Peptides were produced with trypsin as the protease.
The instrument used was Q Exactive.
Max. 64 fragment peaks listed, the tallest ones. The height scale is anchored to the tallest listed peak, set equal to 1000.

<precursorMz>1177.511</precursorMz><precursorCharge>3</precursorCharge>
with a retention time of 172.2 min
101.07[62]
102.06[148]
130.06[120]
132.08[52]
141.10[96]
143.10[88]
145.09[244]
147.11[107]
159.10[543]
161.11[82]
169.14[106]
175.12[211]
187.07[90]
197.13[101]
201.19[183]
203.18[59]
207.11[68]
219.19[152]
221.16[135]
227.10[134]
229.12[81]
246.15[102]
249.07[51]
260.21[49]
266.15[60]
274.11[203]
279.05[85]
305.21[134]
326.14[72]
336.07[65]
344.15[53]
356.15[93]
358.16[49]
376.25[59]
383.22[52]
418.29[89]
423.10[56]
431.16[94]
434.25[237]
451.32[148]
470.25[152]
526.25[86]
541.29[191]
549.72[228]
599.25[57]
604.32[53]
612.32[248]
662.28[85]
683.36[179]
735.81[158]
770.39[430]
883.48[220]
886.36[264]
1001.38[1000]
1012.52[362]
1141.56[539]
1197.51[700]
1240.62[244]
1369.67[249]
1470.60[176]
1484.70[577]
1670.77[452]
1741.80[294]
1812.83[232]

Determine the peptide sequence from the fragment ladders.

For precursor m/z 1177.511 and charge 3+: neutral mass 3529.511 Da.

With water plus a proton (19.018) as the starting point, the y ladder from the C-terminus reads:
y1 175.12: +156.10 = R
y2 246.15: +71.03 = A
y3 383.22: +137.07 = H
y4 470.25: +87.03 = S
y5 541.29: +71.04 = A
y6 612.32: +71.03 = A
y7 683.36: +71.04 = A
y8 770.39: +87.03 = S
y9 883.48: +113.09 = L/I
y10 1012.52: +129.04 = E
y11 1141.56: +129.04 = E
y12 1240.62: +99.06 = V
y13 1369.67: +129.05 = E
y14 1484.70: +115.03 = D
y15 1670.77: +186.07 = W
y16 1741.80: +71.03 = A
y17 1812.83: +71.03 = A
The whole peptide (MH+) lies 1717.69 above the last y ion, matching an unread stretch

We read the b series from the N-terminus, starting from a proton (1.007):
b1 434.25: +433.24 = E with the terminal +304.21
b 886.36: +452.11 = an unread stretch
b 1001.38: +115.02 = D
b 1197.51: +196.13 = maybe P + V; order not shown
b 1470.60: +273.09 = an unread stretch

From b 1470.60, y 1812.83 and the neutral mass: 248.10 = maybe M(+15.99) + T; order not shown

The steps fix (+304.21)-E[452.11 Da]D[196.13 Da][273.09 Da][248.10 Da]AAWDEVEELSAAASHAR, where a mass stands for residues that they leave open. L = Leu or Ile.

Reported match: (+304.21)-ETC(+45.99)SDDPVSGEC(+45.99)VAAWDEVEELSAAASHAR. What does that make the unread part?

The gap of 452.11 is TC(+45.99)SD, calculated 452.104.
The gap of 196.13 is PV, calculated 196.121.
The gap of 273.09 is SGE, calculated 273.096.
The gap of 248.10 is C(+45.99)V, calculated 248.065.
Whole peptide: calculated 3529.505 Da, measured 3529.511.

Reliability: 99%
Peak labels:
- y1, 175.12
- y2, 246.15
- y3, 383.22
- y4, 470.25
- y5, 541.29
- y6, 612.32
- y7, 683.36
- y8, 770.39
- y9, 883.48
- y10, 1012.52
- y11, 1141.56
- y12, 1240.62
- y13, 1369.67
- y14, 1484.70
- y15, 1670.77
- y16, 1741.80
- y17, 1812.83
- b1, 434.25
- b5, 886.36
- b6, 1001.38
- b8, 1197.51
- b11, 1470.60
- PV internal, 197.13
- EV internal, 229.12
- C(+45.99)V internal, 249.07
- EC(+45.99) internal, 279.05
- DEV internal, 344.15
- SGEC(+45.99) internal, 423.10
- WDE internal, 431.16
- tag ion, 305.21